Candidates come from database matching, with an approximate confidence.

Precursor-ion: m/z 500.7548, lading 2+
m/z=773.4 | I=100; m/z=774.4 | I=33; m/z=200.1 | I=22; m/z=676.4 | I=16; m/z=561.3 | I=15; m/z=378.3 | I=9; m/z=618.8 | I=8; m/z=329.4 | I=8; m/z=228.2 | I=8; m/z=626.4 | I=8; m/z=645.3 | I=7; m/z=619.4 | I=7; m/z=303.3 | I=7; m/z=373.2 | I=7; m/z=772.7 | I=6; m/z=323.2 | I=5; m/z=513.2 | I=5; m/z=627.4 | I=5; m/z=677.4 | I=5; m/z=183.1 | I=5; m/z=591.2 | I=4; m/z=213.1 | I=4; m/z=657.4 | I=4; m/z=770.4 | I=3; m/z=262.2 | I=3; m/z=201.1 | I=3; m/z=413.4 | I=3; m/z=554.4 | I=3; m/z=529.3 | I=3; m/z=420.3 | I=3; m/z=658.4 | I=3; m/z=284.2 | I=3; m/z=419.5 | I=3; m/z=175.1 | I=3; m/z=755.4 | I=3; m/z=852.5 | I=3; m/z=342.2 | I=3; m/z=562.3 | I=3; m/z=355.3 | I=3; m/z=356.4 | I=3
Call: NLPDEERK
ID confidence: 95%
Mods: none; Chemical formula: C41H69N13O16; Calculated mass: 999.4985 Da; Precursor error: -3.5 ppm; Source protein: Nitrate ABC transporter ATP-binding protein (B9G79_08995, A0A1Z3N8F4); Protein positions: 121-128; Residues whose order the peaks leave open: N1-L2, R7-K8
Peaks accounted for:
m/z=773.4 | I=100 | label=y6; m/z=774.4 | I=33 | label=y6 M+1; m/z=200.1 | I=22 | label=a2; m/z=676.4 | I=16 | label=y5; m/z=561.3 | I=15 | label=y4; m/z=378.3 | I=9 | label=y6-H2O(2+); m/z=618.8 | I=8 | label=unassigned; m/z=329.4 | I=8 | label=unassigned; m/z=228.2 | I=8 | label=b2; m/z=626.4 | I=8 | label=unassigned; m/z=645.3 | I=7 | label=unassigned; m/z=619.4 | I=7 | label=unassigned; m/z=303.3 | I=7 | label=y2; m/z=373.2 | I=7 | label=unassigned; m/z=772.7 | I=6 | label=unassigned; m/z=323.2 | I=5 | label=unassigned; m/z=513.2 | I=5 | label=unassigned; m/z=627.4 | I=5 | label=unassigned; m/z=677.4 | I=5 | label=y5 M+1; m/z=183.1 | I=5 | label=unassigned; m/z=591.2 | I=4 | label=unassigned; m/z=213.1 | I=4 | label=unassigned; m/z=657.4 | I=4 | label=unassigned; m/z=770.4 | I=3 | label=unassigned; m/z=262.2 | I=3 | label=unassigned; m/z=201.1 | I=3 | label=unassigned; m/z=413.4 | I=3 | label=unassigned; m/z=554.4 | I=3 | label=unassigned; m/z=529.3 | I=3 | label=unassigned; m/z=420.3 | I=3 | label=unassigned; m/z=658.4 | I=3 | label=unassigned; m/z=284.2 | I=3 | label=unassigned; m/z=419.5 | I=3 | label=unassigned; m/z=175.1 | I=3 | label=unassigned; m/z=755.4 | I=3 | label=y6-H2O; m/z=852.5 | I=3 | label=unassigned; m/z=342.2 | I=3 | label=unassigned; m/z=562.3 | I=3 | label=y4 M+1; m/z=355.3 | I=3 | label=unassigned; m/z=356.4 | I=3 | label=unassigned

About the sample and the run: Sample conditions: organism: Bdellovibrio bacteriovorus; material: cells; extract: sucrose gradient top fraction (soluble cytosolic proteins); method: LTQ Orbitrap Velos, CID, 120 min stepped gradient. Enzyme used for proteolysis: trypsin. How were the ions fragmented? By CID. Low-resolution MS/MS; allow 0.5 m/z on fragment masses.